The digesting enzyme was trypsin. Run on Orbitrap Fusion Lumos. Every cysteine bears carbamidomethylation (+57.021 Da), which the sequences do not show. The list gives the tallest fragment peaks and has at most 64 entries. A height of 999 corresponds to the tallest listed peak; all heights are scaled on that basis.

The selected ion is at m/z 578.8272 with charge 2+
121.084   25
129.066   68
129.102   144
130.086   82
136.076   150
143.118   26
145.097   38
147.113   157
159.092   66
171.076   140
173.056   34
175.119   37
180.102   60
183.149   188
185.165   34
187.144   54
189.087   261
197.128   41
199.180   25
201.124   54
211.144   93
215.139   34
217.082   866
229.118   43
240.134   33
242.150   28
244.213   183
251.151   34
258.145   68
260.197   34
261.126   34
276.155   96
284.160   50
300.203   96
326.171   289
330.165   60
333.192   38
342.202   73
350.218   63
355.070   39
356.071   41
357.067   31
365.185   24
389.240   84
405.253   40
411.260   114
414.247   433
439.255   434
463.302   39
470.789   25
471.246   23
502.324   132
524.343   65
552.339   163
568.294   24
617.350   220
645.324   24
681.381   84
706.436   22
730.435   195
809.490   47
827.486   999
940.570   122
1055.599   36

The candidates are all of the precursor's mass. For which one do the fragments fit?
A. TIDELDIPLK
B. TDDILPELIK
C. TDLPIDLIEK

C
Tally of matched b and y ions: 7 for A, 7 for B and 13 for C.

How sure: 0.99
Peak assignments: {"827.486": "y7", "217.082": "b2", "439.255": "internal-DLPI", "414.247": "y7++", "326.171": "internal-DLP", "189.087": "a2", "617.350": "y5", "730.435": "y6", "183.149": "internal-LP-CO", "552.339": "internal-PIDLI", "147.113": "y1", "129.102": "y1-H2O", "502.324": "y4", "940.570": "y8", "276.155": "y2", "211.144": "internal-LP", "389.240": "y3", "681.381": "internal-PIDLIE", "130.086": "y1-NH3", "342.202": "internal-IDL", "258.145": "y2-H2O", "330.165": "b3", "201.124": "internal-DL-CO", "229.118": "internal-DL", "1055.599": "y9", "470.789": "y8++", "471.246": "internal-DLIE"}